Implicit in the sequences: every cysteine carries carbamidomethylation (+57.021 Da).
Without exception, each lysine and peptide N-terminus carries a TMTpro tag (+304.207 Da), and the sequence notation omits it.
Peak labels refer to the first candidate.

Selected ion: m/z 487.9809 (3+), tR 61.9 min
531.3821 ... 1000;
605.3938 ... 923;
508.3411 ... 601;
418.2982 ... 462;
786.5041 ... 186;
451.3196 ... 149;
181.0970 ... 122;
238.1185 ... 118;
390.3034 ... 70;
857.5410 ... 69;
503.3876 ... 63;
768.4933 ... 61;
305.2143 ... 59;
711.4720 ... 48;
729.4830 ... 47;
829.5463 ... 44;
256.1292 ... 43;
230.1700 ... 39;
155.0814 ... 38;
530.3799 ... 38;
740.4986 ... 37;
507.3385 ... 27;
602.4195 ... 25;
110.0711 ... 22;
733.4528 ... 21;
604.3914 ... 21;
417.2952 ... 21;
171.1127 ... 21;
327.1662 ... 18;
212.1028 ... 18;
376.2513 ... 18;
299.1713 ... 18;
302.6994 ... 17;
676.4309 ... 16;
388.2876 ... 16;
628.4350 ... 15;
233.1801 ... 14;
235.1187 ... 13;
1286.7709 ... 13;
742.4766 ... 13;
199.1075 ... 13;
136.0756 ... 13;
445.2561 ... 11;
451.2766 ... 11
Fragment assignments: 451.3196 is y1, 508.3411 is y2, 605.3938 is y3, 676.4309 is y4, 733.4528 is y5, 418.2982 is b1, 531.3821 is b2, 628.4350 is b3, 729.4830 is b4, 786.5041 is b5, 857.5410 is b6, 711.4720 is b4-H2O, 768.4933 is b5-H2O, 390.3034 is a1, 503.3876 is a2, 829.5463 is a6, 155.0814 is internal-PG, 171.1127 is internal-PT-CO, 181.0970 is internal-PT-H2O, 199.1075 is internal-PT, 238.1185 is internal-PTG-H2O, 256.1292 is internal-PTG, 327.1662 is internal-PTGA, 305.2143 is intact tag
Ranking:
1. LIPTGAPGK (0.99)
Modified residues: only the fixed ones; Elemental formula: C55[13C]14H118N12[15N]4O17; Monoisotopic mass: 1460.9212 Da; Precursor mass error: -0.2 ppm; Organism: Rattus norvegicus; Neutral mass: 1460.921 Da

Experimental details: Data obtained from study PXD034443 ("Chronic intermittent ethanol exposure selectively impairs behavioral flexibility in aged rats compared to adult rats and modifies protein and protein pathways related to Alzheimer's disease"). Sample species: Rattus norvegicus. The sample: material: hippocampus; time: young adult (8 weeks old at start); tmt mix: ethanol gavage and water gavage rats; fraction: 19. For digestion, trypsin was used. Instrument of acquisition: Q Exactive HF.